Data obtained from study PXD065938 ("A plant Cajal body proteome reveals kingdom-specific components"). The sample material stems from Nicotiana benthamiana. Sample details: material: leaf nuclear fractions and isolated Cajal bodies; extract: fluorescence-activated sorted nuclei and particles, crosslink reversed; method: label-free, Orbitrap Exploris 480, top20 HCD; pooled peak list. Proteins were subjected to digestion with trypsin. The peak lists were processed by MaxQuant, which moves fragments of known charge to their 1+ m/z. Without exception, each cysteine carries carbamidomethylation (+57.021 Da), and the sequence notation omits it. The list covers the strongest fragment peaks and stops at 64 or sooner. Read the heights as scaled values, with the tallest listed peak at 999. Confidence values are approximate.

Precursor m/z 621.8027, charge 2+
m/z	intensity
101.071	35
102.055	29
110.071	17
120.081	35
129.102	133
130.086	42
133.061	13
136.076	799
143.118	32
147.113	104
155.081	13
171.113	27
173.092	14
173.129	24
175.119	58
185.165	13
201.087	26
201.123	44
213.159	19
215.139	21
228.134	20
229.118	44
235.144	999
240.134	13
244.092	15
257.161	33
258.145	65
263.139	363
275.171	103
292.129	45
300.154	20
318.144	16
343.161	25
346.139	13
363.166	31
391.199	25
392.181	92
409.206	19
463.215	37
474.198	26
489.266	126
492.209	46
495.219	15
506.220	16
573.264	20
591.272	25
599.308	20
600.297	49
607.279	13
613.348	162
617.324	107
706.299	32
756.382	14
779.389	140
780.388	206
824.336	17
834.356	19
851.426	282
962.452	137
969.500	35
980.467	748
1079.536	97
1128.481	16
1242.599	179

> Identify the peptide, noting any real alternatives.
YVEAYQVDQK - 99%

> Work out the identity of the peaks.
y1 +K = 147.113, y2 +Q = 275.171, y4 +VD = 489.266, y5 +Q = 617.324, y6 +Y = 780.388, y7 +A = 851.426, y8 +E = 980.467, y9 +V = 1079.536, b2 +YV = 263.139, b3 +E = 392.181, b4 +A = 463.215, y1-H2O = 129.102, y1-NH3 = 130.086, y2-H2O = 257.161, y2-NH3 = 258.145, y5-H2O = 599.308, y5-NH3 = 600.297, y8-H2O = 962.452, a2 = 235.144, precursor = 1242.599, internal-EA-CO = 173.092, internal-EA = 201.087, internal-VE-CO = 201.123, internal-QV = 228.134, internal-VE = 229.118, internal-DQ = 244.092, internal-YQ = 292.129, internal-VEA = 300.154, internal-QVD = 343.161, internal-AYQ = 363.166, internal-YQV = 391.199, internal-EAYQ = 492.209, internal-YQVD = 506.220, immonium Q = 101.071, immonium E = 102.055, immonium Y = 136.076

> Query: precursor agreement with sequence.
That is an error of -1.6 ppm, since the calculated m/z is 621.8037.

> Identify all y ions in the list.
y1, y2, y4, y5, y6, y7, y8 and y9.

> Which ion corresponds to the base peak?
It is a2 at m/z 235.144: the first 2 residues (YV), charge 1+, minus CO.

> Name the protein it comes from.
E3 ubiquitin-protein ligase HOS1 (LOC104217582, A0A1U7VW42, Nicotiana sylvestris), residues 632 to 641; it is shared, with other genes numbering 4.